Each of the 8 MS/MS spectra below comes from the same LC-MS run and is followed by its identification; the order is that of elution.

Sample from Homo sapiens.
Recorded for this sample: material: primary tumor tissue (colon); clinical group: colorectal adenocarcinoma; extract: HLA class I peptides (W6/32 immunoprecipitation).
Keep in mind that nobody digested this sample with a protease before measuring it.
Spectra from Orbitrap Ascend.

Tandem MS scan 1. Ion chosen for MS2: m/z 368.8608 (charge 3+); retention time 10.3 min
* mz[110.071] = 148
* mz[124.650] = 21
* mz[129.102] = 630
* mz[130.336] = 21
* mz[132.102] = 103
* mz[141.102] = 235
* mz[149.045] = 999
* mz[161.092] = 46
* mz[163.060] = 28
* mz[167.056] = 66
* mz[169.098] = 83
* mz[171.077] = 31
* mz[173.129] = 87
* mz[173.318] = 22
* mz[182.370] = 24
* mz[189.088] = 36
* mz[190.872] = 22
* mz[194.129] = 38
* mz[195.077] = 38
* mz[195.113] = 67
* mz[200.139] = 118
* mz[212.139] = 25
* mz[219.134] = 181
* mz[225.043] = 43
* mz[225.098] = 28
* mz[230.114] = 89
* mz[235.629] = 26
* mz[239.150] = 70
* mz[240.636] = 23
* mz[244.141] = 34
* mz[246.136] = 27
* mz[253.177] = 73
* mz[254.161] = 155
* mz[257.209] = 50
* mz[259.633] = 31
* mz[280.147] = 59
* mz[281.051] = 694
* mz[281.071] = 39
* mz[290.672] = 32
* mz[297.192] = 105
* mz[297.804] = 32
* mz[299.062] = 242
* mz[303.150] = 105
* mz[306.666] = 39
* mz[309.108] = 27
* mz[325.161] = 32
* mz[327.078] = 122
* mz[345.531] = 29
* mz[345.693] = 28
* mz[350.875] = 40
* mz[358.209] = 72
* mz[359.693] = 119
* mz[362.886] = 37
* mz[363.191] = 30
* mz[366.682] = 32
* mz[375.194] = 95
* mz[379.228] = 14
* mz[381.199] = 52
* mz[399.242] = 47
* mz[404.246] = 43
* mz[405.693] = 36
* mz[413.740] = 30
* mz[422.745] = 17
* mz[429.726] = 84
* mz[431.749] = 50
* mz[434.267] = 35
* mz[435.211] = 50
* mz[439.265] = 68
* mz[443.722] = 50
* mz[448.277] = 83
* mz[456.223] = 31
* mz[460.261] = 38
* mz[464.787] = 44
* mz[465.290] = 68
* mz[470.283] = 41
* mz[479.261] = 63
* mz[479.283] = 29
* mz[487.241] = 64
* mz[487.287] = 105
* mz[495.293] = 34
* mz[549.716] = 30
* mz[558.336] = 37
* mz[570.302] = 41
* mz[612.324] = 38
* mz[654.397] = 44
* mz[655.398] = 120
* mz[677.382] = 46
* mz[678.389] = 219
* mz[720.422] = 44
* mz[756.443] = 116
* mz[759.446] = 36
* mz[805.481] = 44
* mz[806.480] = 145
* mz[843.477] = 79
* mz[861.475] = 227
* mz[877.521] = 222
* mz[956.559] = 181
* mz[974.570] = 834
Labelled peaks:
m/z 132.102: y1 +L
m/z 219.134: y2 +S
m/z 254.161: b2 +RP
m/z 456.223: b4 +DS
m/z 612.324: b5 +R
m/z 306.666: b5²⁺
m/z 375.194: b6²⁺ +H
m/z 443.722: b7²⁺ +H
m/z 487.241: b8²⁺ +S
m/z 359.693: y6-H2O²⁺
m/z 366.682: b6-NH3²⁺
m/z 435.211: b7-NH3²⁺
m/z 363.191: precursor-NH3³⁺
m/z 110.071: imm H
Likeliest peptide: RPDSRHHSL
Estimated probability: 0.90
Organism: Homo sapiens
Observed mass: 1103.561 Da
Probably mixed in: KPAKTQKTSL, charge 3, m/z 367.89; its peaks: b3 297.192, y4 448.277, b6 654.397, y6 677.382, y7 805.481

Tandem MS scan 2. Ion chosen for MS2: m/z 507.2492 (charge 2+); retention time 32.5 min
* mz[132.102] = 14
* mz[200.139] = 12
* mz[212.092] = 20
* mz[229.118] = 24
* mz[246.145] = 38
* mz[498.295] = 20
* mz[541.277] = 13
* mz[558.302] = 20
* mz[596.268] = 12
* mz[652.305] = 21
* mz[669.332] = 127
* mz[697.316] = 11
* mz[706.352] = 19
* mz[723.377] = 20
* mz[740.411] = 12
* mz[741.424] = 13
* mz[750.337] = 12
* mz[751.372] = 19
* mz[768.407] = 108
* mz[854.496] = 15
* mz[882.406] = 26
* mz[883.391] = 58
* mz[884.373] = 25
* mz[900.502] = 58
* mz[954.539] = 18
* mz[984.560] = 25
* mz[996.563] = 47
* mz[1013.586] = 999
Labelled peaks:
m/z 132.102: y1 +L
m/z 246.145: y2 +N
m/z 596.268: b5
m/z 697.316: b6 +T
m/z 229.118: y2-NH3
m/z 750.337: b7-H2O
Likeliest peptide: IESHETANL
Estimated probability: 0.90
Organism: Homo sapiens
Observed mass: 1012.484 Da

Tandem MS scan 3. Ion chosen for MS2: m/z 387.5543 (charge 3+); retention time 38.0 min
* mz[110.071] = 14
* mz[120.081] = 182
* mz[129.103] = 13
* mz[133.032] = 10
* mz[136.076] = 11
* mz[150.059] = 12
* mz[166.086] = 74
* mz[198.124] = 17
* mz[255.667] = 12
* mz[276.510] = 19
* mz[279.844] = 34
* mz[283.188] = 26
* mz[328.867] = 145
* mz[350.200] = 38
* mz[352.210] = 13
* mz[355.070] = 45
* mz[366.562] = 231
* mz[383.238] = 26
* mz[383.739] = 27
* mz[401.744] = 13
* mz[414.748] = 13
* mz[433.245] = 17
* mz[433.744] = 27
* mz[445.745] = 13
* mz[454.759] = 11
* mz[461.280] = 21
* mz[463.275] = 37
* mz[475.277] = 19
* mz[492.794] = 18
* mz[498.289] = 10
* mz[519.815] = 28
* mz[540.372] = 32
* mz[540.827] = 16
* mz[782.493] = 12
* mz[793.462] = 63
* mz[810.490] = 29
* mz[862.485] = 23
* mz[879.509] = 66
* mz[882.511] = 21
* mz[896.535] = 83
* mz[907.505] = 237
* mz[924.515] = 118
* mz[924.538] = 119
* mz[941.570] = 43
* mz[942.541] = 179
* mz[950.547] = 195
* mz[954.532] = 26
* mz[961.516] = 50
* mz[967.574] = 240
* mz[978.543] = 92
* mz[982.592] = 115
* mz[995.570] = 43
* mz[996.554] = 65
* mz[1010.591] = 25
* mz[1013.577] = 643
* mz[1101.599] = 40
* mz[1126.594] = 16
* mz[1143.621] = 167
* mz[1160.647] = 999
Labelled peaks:
m/z 166.086: y1 +F
m/z 810.490: b6
m/z 924.538: b7 +N
m/z 995.570: b8 +A
m/z 498.289: b8²⁺
m/z 283.188: b4-NH3²⁺
m/z 793.462: b6-NH3
m/z 907.505: b7-NH3
m/z 978.543: b8-NH3
m/z 782.493: a6
m/z 896.535: a7
m/z 967.574: a8
m/z 1160.647: precursor
m/z 120.081: imm F
Likeliest peptide: RIRRPMNAF
Estimated probability: 0.90
Observed mass: 1159.641 Da

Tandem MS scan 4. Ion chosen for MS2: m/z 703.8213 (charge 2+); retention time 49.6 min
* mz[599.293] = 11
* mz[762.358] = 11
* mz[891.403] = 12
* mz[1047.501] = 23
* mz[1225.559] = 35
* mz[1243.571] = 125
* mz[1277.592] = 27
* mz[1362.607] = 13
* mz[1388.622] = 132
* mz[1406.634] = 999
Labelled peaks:
m/z 599.293: y4
m/z 762.358: y5 +Y
m/z 891.403: y6 +E
m/z 1047.501: y7 +R
m/z 1277.592: y9 +TE
m/z 1225.559: b9
m/z 1406.634: precursor
Likeliest peptide: ETEREYFNRY
Estimated probability: 0.90
Organism: Homo sapiens
Observed mass: 1405.628 Da

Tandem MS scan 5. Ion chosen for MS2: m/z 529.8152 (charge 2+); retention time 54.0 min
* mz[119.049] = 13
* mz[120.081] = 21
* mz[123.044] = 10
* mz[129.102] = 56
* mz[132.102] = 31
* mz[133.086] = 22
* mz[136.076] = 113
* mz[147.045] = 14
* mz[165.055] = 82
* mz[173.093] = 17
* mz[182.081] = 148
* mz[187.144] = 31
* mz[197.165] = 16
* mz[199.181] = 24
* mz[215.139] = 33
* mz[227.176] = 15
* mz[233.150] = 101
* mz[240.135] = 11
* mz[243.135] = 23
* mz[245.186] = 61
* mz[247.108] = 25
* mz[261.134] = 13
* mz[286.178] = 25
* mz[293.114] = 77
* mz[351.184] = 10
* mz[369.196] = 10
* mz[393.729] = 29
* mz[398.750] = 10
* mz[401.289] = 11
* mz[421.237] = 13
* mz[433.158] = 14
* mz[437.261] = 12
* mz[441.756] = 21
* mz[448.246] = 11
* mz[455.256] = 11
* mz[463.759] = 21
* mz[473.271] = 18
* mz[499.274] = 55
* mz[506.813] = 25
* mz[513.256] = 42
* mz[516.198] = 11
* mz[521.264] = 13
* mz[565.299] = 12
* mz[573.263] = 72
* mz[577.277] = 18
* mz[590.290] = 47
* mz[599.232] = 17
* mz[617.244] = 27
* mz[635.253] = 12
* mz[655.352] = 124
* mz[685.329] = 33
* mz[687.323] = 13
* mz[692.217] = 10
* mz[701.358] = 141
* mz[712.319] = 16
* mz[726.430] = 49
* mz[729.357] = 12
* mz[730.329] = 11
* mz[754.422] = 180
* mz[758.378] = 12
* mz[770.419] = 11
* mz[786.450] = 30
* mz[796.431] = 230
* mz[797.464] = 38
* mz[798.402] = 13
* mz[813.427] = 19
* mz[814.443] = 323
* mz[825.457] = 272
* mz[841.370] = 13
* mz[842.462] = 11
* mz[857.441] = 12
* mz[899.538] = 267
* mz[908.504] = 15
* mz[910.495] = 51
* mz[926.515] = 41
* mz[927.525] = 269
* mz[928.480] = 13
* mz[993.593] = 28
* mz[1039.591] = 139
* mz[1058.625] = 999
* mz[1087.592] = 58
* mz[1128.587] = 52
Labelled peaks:
m/z 132.102: y1 +L
m/z 245.186: y2 +L
m/z 573.263: b5
m/z 701.358: b6 +K
m/z 351.184: b6²⁺
m/z 814.443: b7 +L
m/z 927.525: b8 +L
m/z 227.176: y2-H2O
m/z 796.431: b7-H2O
m/z 910.495: b8-NH3
m/z 786.450: a7
m/z 899.538: a8
m/z 1058.625: precursor
Likeliest peptide: RETGEKLLL
Estimated probability: 0.98
Organism: Homo sapiens
Observed mass: 1057.616 Da

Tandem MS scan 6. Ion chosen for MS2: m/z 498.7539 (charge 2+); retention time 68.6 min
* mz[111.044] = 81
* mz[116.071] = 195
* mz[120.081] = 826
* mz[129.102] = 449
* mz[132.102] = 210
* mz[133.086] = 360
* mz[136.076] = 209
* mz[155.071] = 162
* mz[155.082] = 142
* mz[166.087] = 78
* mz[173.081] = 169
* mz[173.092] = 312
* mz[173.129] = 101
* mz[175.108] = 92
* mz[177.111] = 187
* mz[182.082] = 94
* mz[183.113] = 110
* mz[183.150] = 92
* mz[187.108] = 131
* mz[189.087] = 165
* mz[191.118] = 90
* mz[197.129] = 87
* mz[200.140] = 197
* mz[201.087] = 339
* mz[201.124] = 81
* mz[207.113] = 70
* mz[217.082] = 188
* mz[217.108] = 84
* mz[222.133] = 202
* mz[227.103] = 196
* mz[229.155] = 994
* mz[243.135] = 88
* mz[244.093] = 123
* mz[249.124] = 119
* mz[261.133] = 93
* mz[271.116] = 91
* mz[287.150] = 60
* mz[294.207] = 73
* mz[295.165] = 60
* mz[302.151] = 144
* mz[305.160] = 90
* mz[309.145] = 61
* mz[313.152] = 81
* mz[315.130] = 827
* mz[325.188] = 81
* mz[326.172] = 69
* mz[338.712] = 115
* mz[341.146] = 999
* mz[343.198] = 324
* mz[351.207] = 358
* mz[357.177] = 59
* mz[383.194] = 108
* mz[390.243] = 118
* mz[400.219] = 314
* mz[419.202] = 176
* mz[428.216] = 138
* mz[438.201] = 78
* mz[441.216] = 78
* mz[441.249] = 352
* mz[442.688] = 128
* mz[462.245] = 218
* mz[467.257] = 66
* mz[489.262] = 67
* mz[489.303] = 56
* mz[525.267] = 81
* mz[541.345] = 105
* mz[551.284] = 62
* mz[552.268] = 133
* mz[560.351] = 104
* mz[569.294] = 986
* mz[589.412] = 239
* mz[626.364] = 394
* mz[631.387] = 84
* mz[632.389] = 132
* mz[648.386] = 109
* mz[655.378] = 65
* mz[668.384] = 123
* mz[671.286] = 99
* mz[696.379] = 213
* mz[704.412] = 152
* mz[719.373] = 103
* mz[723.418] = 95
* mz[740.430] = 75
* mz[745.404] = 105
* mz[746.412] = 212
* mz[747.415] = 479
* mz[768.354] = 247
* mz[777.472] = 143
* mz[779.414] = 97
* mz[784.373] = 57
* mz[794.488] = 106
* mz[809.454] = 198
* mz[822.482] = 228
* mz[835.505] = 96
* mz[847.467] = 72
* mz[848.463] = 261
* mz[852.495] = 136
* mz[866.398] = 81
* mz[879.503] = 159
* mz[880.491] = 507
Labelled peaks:
m/z 132.102: y1 +L
m/z 229.155: y2 +P
m/z 343.198: y3 +N
m/z 569.294: y5 +PE
m/z 201.087: b2 +AE
m/z 315.130: b3 +N
m/z 428.216: b4 +I
m/z 525.267: b5 +P
m/z 768.354: b7 +EN
m/z 325.188: y3-H2O
m/z 326.172: y3-NH3
m/z 551.284: y5-H2O
m/z 552.268: y5-NH3
m/z 173.092: a2
m/z 400.219: a4
m/z 341.146: int PEN
m/z 357.177: int ENI
m/z 438.201: int PENP
Likeliest peptide: AENIPENPL
Estimated probability: 0.99
Observed mass: 995.493 Da

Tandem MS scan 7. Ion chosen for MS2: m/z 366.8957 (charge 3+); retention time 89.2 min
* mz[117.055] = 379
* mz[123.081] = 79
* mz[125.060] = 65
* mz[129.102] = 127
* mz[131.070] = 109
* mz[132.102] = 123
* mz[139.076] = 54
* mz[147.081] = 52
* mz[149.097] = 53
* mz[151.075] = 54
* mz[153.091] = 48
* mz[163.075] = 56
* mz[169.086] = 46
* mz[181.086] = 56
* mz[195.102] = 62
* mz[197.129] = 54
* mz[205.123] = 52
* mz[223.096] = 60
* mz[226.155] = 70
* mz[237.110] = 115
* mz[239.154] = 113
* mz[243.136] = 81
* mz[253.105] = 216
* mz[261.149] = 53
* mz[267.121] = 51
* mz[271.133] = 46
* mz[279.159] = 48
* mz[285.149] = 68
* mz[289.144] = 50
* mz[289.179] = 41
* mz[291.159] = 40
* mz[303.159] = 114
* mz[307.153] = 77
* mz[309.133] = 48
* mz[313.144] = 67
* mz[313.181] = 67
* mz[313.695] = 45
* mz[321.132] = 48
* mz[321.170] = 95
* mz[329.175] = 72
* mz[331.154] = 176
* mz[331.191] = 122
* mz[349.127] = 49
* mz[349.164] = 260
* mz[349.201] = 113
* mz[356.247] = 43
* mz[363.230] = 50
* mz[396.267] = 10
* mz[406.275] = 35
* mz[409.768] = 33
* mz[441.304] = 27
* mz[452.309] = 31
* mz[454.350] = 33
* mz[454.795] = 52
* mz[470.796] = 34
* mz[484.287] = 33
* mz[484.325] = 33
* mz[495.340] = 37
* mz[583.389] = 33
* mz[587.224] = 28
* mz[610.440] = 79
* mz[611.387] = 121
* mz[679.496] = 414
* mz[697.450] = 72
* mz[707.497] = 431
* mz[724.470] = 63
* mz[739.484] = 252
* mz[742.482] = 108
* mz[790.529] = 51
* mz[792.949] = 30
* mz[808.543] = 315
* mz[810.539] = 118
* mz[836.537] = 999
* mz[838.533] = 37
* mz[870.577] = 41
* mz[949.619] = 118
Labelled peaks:
m/z 132.102: y1 +L
m/z 261.149: y2 +E
m/z 742.482: y6
m/z 870.577: y7 +K
m/z 484.325: y8²⁺ +P
m/z 313.695: b5²⁺
m/z 363.230: b6²⁺ +V
m/z 838.533: b7 +L
m/z 484.287: b8²⁺ +E
m/z 243.136: y2-H2O
m/z 611.387: y5-H2O
m/z 724.470: y6-H2O
m/z 949.619: y8-H2O
m/z 810.539: a7
Likeliest peptide: MPKLRVLEL
Estimated probability: 0.90
Organism: Homo sapiens
Observed mass: 1097.665 Da

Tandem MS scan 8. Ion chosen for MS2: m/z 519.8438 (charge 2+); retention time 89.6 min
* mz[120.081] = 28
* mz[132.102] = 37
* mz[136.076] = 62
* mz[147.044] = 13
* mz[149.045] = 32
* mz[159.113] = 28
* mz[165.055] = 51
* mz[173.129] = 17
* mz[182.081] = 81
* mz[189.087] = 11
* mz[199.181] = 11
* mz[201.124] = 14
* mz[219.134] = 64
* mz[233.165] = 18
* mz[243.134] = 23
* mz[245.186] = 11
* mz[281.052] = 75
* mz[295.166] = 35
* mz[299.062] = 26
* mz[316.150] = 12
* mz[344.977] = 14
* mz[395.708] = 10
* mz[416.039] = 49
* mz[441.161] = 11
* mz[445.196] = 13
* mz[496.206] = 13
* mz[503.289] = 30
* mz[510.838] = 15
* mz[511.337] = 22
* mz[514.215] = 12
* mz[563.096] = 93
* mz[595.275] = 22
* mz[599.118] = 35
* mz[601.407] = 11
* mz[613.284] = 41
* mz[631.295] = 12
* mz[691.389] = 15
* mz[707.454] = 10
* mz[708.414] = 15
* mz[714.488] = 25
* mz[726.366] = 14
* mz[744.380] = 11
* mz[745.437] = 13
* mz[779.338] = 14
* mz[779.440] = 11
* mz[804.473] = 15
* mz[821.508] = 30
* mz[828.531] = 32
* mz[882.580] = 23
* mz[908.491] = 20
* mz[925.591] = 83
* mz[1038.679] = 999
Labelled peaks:
m/z 132.102: y1 +L
m/z 219.134: y2 +S
m/z 828.531: y7
m/z 925.591: y8 +P
m/z 707.454: b6
m/z 201.124: y2-H2O
m/z 510.838: precursor-H2O²⁺
m/z 511.337: precursor-NH3²⁺
m/z 1038.679: precursor
Likeliest peptide: LPALRRLSL
Estimated probability: 0.90
Organism: Homo sapiens
Observed mass: 1037.673 Da